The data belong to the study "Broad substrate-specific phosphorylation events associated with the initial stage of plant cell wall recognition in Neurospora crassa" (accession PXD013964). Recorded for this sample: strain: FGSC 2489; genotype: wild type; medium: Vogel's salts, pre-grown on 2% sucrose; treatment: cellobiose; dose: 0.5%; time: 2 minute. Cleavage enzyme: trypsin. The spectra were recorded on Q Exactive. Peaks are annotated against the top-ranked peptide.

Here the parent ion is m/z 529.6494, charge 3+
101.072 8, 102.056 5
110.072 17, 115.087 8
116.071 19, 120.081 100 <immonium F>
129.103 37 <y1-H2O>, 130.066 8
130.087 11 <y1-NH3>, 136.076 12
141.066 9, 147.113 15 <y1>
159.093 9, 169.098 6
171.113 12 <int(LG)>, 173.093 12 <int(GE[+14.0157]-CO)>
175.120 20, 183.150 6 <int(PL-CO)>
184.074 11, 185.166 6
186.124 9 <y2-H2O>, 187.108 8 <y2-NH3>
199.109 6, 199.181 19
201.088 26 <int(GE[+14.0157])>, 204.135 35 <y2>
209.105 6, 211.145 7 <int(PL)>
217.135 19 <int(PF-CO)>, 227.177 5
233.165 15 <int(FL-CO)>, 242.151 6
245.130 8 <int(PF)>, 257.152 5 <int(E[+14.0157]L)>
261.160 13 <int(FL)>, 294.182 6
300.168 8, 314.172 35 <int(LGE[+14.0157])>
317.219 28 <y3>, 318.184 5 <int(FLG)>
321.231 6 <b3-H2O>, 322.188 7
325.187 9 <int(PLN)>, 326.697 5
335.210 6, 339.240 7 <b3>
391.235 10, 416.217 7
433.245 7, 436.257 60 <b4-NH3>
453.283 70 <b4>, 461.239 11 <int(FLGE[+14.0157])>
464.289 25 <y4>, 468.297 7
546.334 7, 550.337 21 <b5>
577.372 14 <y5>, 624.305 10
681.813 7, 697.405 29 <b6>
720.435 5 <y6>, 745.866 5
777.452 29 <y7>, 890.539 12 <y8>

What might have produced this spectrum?
1. KPLNPFLGE[+14.0157]LFLGK, fairly high

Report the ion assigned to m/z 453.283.
The peak at m/z 453.283 is the ion b4, which here means the first 4 residues (KPLN), charge 1+.

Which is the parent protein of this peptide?
Oxysterol binding protein (NCU08578, Q7S021), residues 101 to 114.